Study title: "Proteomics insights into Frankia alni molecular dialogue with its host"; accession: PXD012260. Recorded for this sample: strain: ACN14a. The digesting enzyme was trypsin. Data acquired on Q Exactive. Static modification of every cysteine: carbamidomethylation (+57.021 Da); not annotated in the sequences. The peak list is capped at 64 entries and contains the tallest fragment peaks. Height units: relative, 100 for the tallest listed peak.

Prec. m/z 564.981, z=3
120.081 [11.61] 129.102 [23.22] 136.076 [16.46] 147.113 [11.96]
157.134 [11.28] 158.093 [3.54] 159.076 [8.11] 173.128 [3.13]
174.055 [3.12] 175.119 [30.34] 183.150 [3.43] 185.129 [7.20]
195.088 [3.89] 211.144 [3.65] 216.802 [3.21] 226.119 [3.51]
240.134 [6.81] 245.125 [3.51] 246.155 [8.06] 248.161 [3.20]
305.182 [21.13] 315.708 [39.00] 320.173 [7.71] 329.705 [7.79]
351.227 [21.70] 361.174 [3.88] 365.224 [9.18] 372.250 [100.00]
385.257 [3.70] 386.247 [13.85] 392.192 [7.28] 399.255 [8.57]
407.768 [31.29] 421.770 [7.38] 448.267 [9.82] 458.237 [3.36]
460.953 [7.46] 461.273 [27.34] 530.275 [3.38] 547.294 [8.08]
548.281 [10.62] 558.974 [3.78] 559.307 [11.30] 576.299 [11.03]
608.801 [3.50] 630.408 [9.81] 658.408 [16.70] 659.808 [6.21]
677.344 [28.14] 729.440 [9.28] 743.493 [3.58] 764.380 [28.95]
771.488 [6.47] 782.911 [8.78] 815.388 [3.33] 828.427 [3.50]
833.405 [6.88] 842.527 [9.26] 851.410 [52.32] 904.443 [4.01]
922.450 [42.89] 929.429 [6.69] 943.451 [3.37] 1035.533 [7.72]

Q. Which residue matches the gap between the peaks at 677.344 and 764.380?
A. The residue matching the gap of 87.036 is serine (S), residue mass 87.032.

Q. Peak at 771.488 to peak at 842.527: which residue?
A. Peak-to-peak difference 71.039; matches alanine (A), residue mass 71.037.

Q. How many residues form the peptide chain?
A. Length: 16 residues.

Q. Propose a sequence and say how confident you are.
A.
1) YRKPLLASSTDGVGTK [firm]

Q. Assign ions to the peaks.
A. {"851.410": "y9", "922.450": "y10", "764.380": "y8", "677.344": "y7", "461.273": "y5", "129.102": "y1-18", "305.182": "y3", "658.408": "b5", "136.076": "imm. Y", "386.247": "b6(2+)", "147.113": "y1", "559.307": "prec-17(3+)", "157.134": "int LA-28", "576.299": "y6", "448.267": "b3", "630.408": "a5", "842.527": "b7", "159.076": "int AS", "329.705": "b5(2+)", "1035.533": "y11", "320.173": "b2", "421.770": "b7(2+)", "185.129": "int LA", "833.405": "y9-18", "771.488": "b6", "904.443": "y10-18", "558.974": "prec-18(3+)", "211.144": "int PL", "743.493": "a6", "183.150": "int PL-28", "248.161": "y2"}

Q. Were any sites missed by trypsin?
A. 1 found, after R2.

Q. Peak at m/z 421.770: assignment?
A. The ion observed at m/z 421.770 is b7(2+). It represents the first 7 residues (YRKPLLA), charge 2+.

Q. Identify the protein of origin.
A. Phosphoribosylformylglycinamidine cyclo-ligase (purM, Q0RUD2), residues 70 to 85.